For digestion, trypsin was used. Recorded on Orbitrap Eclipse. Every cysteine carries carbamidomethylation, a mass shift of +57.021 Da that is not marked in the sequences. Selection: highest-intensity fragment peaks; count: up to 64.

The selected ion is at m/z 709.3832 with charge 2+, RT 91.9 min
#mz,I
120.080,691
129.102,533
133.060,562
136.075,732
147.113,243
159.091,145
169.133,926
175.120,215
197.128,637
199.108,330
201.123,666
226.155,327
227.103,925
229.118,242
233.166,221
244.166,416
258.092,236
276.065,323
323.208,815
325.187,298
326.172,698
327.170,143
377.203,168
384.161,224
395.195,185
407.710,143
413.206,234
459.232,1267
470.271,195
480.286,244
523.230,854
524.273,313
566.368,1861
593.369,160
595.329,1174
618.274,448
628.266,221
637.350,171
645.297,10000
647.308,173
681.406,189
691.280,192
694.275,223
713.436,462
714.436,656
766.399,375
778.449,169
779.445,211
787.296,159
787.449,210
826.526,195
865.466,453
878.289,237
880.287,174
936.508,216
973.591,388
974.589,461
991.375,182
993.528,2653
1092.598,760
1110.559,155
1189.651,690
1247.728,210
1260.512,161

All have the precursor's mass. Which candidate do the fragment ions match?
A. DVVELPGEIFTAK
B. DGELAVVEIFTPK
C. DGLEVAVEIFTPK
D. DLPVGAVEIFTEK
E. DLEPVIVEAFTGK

Final answer: D, DLPVGAVEIFTEK.

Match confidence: 99%
Identified fragments: 993.528 y9+, 595.329 y11++, 1092.598 y10+, 326.172 b3+, 120.080 Imm-F, 1189.651 y11+, 201.123 a2+, 129.102 y1-H2O+, 865.466 y7+, 766.399 y6+, 524.273 y4+, 325.187 PVGA internal, 147.113 y1+, 229.118 b2+, 936.508 y8+, 637.350 y5+, 377.203 y3+